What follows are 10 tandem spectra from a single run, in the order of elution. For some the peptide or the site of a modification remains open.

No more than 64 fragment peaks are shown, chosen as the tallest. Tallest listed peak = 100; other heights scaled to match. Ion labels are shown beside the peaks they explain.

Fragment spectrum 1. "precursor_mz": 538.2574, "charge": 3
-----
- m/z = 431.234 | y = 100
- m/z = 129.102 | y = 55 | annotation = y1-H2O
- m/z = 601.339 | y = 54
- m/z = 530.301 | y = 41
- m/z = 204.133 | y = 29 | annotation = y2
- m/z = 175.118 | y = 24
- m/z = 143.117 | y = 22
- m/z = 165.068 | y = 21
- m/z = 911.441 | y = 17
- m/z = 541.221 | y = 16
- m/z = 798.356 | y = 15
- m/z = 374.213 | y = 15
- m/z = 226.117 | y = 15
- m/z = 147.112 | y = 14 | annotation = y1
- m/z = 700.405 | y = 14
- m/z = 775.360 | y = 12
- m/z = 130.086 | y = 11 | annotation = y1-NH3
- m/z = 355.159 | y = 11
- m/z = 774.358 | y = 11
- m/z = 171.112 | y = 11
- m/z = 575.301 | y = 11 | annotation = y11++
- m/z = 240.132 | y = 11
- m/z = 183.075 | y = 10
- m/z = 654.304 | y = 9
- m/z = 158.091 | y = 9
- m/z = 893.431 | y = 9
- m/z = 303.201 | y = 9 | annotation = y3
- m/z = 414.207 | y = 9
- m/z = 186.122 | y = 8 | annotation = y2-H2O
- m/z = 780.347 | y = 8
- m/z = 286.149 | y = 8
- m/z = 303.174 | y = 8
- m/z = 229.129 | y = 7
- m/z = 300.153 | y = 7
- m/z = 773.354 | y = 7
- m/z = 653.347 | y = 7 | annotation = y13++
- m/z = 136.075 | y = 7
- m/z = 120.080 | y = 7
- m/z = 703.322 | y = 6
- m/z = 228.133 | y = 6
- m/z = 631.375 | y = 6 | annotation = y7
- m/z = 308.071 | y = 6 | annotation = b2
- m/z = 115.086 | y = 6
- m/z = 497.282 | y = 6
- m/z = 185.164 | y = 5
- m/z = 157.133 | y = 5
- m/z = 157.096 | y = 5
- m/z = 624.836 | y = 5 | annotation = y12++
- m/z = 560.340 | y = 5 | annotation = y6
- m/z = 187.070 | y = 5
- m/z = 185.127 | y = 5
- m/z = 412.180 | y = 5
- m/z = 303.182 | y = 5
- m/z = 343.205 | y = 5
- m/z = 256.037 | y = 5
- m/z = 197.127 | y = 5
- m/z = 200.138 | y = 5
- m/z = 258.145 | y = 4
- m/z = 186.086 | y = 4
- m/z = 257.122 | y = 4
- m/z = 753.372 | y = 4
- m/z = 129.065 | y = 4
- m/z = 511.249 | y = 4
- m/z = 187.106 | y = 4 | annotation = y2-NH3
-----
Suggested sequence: M(ox)C(cam)GVDHIH(ox)AGTVVGK
Reliability: 0.20
Competing matches: M(ox)C(cam)GVDH(ox)IHAGTVVGK (0.15); something unlisted (0.65)
Measured neutral mass: 1611.750 Da

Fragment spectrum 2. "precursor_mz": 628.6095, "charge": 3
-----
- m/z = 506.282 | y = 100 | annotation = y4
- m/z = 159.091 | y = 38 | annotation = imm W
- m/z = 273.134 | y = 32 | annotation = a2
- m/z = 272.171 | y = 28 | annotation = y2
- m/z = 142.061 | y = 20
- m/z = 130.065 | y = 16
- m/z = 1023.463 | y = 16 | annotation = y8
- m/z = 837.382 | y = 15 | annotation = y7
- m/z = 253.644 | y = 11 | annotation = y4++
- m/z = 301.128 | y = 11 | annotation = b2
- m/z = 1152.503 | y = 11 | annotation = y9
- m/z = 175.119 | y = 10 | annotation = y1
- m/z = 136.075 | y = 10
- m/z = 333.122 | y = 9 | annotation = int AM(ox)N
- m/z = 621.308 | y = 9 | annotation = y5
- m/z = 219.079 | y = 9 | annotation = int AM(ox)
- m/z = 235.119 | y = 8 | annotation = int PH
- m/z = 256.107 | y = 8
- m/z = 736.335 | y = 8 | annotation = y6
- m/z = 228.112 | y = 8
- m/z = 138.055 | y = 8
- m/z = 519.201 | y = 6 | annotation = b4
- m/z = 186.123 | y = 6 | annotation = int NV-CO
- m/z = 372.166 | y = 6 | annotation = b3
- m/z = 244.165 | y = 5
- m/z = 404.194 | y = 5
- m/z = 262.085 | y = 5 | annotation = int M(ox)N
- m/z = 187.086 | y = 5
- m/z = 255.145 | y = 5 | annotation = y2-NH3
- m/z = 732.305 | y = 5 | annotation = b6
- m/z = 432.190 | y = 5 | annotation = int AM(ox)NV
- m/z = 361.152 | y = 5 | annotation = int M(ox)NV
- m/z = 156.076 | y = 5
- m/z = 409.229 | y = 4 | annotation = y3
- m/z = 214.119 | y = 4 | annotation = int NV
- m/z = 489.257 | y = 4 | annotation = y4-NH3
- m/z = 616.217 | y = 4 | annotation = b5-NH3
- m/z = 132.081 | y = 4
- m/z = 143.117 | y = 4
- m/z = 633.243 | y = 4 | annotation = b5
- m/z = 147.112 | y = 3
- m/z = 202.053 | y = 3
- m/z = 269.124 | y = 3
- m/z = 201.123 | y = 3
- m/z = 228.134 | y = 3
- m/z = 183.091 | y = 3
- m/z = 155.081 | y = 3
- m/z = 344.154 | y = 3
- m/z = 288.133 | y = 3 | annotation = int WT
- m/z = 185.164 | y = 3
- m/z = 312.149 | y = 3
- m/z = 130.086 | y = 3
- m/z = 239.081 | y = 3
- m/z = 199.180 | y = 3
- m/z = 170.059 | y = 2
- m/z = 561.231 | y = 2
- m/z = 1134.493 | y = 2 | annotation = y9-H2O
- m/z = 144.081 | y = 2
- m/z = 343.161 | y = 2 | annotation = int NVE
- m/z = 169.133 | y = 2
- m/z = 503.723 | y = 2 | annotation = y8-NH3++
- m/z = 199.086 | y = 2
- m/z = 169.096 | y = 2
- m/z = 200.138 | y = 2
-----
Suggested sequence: (cam)-GWAM(ox)NVEWTDDPHPR
Reliability: 0.75
Competing matches: something unlisted (0.25)
Measured neutral mass: 1882.807 Da

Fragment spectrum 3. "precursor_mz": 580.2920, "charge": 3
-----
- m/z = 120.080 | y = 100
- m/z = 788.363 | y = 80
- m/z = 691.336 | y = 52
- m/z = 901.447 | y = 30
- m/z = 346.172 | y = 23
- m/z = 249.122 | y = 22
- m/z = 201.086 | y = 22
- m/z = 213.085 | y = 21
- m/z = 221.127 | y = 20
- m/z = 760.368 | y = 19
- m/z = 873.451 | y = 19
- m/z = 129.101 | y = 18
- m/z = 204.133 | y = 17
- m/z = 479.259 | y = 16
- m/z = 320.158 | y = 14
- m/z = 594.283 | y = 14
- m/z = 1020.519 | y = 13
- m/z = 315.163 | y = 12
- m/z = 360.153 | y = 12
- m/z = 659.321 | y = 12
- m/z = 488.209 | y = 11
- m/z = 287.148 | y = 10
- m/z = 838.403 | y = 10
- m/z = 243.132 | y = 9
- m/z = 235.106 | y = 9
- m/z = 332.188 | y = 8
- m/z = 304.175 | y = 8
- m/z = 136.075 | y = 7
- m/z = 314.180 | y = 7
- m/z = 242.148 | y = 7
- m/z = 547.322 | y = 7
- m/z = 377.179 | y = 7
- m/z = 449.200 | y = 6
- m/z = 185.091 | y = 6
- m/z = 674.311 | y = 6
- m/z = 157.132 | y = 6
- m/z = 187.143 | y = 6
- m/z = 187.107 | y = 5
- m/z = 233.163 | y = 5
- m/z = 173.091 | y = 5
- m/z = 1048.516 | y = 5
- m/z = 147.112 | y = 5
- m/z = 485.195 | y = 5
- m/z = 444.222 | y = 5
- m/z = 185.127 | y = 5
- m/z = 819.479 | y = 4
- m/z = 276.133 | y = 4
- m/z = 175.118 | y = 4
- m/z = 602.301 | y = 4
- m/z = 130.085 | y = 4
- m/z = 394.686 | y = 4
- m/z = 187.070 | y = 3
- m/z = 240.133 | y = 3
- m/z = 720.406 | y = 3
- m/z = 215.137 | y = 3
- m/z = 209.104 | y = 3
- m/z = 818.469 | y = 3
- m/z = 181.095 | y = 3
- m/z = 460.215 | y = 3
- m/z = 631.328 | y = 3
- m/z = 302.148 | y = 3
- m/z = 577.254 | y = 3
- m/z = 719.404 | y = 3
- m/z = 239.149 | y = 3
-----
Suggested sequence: none found
Measured neutral mass: 1737.854 Da

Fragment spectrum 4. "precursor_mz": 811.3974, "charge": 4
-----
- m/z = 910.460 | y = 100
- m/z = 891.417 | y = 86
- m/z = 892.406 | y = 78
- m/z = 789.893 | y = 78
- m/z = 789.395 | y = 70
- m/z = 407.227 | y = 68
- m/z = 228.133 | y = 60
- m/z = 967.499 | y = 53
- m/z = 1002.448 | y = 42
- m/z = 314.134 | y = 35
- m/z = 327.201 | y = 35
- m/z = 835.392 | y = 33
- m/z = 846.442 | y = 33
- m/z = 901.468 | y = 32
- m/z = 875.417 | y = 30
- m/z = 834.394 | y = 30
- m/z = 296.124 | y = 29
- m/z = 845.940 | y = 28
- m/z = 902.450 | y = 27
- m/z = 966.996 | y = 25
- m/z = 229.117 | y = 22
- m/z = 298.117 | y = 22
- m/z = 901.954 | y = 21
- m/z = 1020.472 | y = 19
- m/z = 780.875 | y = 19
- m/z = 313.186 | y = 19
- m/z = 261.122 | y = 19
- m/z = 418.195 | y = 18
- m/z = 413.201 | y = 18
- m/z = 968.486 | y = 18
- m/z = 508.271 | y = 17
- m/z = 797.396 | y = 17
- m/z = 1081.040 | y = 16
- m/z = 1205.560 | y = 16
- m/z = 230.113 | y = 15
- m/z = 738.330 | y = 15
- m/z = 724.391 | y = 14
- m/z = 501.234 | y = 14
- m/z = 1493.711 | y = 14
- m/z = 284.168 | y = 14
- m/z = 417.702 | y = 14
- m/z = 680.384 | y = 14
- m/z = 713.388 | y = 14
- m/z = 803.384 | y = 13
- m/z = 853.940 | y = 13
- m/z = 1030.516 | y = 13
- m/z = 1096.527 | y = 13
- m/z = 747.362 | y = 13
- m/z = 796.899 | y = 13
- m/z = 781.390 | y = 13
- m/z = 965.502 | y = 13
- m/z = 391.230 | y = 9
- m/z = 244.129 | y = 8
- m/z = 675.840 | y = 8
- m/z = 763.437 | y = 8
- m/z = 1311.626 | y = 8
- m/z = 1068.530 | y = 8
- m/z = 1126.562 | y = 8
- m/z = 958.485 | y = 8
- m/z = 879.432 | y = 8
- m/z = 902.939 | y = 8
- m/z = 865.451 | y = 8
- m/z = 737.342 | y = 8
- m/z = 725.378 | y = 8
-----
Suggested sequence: no confident match
Measured neutral mass: 3241.560 Da

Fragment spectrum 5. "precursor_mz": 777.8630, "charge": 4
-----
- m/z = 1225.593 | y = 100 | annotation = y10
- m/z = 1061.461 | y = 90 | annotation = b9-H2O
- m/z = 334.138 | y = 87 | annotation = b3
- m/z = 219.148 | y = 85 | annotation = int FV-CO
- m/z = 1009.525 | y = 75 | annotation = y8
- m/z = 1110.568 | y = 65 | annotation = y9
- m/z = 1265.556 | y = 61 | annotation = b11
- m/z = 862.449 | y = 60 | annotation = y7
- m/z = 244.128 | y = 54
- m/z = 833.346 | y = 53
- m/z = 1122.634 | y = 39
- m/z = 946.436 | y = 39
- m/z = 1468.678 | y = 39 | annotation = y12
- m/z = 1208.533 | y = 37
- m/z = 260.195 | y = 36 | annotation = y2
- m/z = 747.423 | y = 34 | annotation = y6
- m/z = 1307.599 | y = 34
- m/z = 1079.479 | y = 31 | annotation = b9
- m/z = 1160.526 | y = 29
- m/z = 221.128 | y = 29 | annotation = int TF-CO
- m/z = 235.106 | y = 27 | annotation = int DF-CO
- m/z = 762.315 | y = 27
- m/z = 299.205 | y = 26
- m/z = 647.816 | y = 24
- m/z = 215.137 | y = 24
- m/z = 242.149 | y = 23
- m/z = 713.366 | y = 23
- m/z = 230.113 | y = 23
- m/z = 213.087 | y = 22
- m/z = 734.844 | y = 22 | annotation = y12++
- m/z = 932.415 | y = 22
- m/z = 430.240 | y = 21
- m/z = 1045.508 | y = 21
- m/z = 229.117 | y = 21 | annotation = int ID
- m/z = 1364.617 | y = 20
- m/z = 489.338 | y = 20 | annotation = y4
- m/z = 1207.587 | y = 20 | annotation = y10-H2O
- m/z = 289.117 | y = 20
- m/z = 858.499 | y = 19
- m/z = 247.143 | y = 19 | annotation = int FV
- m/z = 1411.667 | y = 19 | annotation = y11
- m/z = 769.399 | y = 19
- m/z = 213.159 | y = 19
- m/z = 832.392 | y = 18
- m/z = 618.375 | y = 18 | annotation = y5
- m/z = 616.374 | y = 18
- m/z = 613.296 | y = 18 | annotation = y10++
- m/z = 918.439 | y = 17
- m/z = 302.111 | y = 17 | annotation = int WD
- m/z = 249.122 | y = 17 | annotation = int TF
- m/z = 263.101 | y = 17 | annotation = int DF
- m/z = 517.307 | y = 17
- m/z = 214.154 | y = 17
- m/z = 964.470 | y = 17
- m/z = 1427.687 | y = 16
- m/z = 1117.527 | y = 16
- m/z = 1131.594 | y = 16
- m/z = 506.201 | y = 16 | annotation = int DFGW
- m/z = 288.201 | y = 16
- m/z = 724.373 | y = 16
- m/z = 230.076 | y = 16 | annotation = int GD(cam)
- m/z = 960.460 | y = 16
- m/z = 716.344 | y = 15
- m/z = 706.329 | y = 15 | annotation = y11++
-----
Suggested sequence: GEFVGD(cam)FRNDAIDFGWDTFDEETKLK
Reliability: 0.30
Competing matches: GEFVGDFRNDAID(cam)FGWDTFDEETKLK (0.20); GEFVGDFRND(cam)AIDFGWDTFDEETKLK (0.20); something unlisted (0.30)
Measured neutral mass: 3107.423 Da

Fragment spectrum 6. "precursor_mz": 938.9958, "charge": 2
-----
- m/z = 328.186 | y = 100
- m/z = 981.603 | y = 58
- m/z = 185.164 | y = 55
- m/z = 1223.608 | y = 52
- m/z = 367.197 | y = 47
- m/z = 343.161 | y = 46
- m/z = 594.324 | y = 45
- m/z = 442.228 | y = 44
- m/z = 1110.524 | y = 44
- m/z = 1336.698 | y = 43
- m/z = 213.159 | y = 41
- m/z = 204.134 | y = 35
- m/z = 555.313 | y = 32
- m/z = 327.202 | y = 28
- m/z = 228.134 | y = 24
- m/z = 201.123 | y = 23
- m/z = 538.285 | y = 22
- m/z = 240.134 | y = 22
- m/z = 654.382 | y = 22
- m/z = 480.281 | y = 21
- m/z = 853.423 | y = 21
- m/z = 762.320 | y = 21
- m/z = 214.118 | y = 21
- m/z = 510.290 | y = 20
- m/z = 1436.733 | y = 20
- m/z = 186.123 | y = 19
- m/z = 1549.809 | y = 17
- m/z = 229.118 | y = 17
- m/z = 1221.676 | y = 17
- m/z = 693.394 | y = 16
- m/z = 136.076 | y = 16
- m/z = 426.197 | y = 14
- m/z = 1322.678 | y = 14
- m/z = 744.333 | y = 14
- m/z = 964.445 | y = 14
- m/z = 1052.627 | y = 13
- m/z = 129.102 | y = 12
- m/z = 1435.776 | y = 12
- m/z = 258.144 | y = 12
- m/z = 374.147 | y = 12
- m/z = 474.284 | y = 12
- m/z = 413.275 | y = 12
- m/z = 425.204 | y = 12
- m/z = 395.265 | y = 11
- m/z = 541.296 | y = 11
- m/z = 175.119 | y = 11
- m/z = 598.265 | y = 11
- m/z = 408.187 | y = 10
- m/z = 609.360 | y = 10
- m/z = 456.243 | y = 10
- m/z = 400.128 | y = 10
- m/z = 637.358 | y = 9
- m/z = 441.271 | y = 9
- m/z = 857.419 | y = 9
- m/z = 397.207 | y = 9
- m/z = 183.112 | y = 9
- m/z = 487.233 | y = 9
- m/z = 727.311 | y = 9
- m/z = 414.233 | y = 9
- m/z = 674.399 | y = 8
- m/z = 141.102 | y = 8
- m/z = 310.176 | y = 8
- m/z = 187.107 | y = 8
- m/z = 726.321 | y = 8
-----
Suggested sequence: unassigned
Measured neutral mass: 1875.977 Da

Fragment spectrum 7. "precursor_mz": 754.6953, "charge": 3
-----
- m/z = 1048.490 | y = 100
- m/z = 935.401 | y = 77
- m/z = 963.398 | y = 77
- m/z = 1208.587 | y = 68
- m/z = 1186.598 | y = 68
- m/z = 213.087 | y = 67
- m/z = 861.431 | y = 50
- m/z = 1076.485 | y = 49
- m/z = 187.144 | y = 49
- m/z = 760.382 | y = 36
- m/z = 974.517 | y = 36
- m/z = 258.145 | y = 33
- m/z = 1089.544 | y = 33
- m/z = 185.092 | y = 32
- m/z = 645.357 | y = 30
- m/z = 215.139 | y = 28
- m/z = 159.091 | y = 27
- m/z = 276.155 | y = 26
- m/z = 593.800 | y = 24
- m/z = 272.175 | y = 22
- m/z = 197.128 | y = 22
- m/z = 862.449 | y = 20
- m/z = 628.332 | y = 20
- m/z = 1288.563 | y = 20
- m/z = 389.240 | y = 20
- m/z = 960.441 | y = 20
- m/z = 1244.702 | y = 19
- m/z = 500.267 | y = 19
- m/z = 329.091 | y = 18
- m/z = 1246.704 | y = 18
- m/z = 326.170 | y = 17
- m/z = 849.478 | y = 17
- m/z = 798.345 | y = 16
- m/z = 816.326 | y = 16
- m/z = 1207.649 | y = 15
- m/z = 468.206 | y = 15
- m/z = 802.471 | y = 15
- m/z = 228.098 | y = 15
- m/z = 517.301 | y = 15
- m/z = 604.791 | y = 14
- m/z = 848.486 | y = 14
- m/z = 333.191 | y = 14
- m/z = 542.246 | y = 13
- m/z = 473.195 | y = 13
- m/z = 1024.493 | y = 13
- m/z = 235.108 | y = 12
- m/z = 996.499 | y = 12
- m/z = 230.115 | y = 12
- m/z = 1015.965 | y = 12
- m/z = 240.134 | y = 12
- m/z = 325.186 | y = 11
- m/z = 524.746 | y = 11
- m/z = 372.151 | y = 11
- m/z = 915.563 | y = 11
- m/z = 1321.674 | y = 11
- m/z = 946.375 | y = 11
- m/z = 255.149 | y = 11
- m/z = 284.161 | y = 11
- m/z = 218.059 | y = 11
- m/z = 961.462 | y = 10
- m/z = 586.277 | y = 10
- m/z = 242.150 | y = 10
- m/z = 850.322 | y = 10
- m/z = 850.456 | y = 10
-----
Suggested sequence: unidentified
Measured neutral mass: 2261.064 Da

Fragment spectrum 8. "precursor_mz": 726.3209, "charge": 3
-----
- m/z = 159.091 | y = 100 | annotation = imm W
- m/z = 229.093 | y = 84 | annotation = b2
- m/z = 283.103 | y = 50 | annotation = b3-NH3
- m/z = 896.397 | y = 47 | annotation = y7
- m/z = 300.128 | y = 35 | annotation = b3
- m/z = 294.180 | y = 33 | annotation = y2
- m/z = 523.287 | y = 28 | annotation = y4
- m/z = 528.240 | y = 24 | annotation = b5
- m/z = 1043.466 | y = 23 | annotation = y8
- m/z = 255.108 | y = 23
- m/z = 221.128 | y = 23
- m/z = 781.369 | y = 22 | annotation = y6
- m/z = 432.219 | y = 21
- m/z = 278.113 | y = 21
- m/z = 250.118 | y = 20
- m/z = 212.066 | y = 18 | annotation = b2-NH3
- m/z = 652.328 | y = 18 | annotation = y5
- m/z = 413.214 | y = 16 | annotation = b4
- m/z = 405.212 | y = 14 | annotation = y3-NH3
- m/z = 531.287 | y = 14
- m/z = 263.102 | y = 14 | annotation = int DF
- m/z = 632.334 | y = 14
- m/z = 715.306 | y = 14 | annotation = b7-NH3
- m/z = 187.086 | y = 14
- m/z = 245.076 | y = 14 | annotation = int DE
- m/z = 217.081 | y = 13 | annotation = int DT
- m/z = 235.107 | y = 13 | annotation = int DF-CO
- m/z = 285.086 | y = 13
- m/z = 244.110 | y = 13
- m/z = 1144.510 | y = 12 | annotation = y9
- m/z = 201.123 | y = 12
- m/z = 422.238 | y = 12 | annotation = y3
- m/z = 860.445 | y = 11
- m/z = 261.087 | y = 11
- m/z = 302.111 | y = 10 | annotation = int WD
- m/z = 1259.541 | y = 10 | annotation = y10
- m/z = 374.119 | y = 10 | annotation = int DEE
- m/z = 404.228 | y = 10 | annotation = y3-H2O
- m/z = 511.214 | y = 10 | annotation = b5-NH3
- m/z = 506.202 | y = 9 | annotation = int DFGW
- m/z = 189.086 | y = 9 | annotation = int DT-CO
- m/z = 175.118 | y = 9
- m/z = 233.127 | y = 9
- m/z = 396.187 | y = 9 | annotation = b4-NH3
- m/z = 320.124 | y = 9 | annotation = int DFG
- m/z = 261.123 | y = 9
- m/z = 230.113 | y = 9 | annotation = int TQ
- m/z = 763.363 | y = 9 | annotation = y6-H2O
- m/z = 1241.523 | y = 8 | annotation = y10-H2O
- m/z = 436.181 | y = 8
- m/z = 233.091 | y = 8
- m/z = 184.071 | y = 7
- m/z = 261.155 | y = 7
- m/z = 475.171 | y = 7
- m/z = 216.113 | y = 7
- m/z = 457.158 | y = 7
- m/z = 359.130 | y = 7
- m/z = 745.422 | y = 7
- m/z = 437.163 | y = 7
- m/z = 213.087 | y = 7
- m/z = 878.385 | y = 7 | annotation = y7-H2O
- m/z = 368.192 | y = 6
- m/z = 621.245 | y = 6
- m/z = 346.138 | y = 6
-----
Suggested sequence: (cam)-NGAIDFGWDTFDEETQFK
Reliability: 0.70
Competing matches: something unlisted (0.30)
Measured neutral mass: 2175.941 Da

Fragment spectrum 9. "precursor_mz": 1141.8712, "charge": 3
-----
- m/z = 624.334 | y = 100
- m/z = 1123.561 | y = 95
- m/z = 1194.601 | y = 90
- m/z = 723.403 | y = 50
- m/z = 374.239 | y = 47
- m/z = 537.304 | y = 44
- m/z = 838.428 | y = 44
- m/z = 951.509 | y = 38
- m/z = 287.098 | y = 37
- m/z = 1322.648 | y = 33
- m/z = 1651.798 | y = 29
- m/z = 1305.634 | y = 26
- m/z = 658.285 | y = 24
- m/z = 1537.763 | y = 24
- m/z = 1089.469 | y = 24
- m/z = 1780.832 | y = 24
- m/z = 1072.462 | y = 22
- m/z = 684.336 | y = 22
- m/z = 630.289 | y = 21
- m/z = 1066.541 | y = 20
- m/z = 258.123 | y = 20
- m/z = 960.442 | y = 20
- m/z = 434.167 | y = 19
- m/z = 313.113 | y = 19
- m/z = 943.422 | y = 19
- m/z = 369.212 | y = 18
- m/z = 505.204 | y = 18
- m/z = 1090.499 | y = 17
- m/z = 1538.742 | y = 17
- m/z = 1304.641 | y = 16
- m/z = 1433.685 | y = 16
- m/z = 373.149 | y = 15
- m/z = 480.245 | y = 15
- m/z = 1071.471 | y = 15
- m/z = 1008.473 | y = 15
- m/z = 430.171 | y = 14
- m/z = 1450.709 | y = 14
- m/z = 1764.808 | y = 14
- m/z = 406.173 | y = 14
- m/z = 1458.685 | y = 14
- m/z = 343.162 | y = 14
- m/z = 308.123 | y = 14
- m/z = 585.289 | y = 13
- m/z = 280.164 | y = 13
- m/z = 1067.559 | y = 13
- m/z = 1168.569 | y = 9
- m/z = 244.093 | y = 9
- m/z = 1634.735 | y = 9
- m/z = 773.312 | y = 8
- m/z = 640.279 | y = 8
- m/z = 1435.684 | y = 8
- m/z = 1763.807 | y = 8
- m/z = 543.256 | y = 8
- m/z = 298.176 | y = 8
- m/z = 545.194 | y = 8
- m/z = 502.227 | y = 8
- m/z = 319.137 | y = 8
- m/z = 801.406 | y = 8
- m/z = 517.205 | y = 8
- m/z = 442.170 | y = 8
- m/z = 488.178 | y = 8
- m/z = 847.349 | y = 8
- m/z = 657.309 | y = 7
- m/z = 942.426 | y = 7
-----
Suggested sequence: none found
Measured neutral mass: 3422.592 Da

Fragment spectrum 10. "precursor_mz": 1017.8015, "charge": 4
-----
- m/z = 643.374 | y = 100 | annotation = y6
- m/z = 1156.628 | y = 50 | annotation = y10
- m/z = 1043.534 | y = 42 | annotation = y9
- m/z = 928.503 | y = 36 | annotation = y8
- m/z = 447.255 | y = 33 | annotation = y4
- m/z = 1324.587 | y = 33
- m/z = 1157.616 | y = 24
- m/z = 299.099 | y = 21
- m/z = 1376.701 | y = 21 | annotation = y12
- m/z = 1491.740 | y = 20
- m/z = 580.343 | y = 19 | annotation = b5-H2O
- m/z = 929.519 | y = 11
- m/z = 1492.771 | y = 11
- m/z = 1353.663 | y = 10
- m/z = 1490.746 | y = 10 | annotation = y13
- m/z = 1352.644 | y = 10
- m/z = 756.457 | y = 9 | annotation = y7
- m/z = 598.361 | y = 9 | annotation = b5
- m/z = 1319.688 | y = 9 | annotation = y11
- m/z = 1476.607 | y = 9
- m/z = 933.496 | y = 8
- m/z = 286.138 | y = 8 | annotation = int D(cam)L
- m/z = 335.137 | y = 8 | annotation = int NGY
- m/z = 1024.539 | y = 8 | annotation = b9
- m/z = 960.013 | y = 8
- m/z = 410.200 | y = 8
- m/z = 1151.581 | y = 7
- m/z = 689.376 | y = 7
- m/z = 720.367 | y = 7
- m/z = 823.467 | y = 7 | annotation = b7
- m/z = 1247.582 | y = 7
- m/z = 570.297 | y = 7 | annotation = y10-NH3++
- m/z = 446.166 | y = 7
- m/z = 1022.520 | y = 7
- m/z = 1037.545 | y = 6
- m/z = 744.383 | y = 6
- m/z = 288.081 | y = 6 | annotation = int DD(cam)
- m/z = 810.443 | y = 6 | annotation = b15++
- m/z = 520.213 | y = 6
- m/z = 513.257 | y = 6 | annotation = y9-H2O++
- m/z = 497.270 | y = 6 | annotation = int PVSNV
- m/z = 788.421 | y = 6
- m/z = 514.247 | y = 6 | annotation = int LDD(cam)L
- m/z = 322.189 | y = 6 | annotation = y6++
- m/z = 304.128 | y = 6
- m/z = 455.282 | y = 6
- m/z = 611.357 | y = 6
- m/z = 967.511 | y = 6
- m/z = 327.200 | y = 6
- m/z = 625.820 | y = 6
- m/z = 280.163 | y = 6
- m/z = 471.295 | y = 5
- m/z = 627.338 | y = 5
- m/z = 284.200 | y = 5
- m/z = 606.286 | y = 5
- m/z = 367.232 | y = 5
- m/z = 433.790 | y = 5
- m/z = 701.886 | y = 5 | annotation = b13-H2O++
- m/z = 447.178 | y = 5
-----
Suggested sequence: EVLKQPQNSPLSVAQQVALIYTGINGYLDD(cam)LPVSNVK
Reliability: 0.40
Competing matches: something unlisted (0.60)
Measured neutral mass: 4067.177 Da

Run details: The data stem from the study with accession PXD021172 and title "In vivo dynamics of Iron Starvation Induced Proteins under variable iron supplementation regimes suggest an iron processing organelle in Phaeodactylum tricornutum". The material is from Phaeodactylum tricornutum. Conditions of this sample: material: cells. Protein digestion was performed with trypsin. Instrument for these spectra: Q Exactive Plus.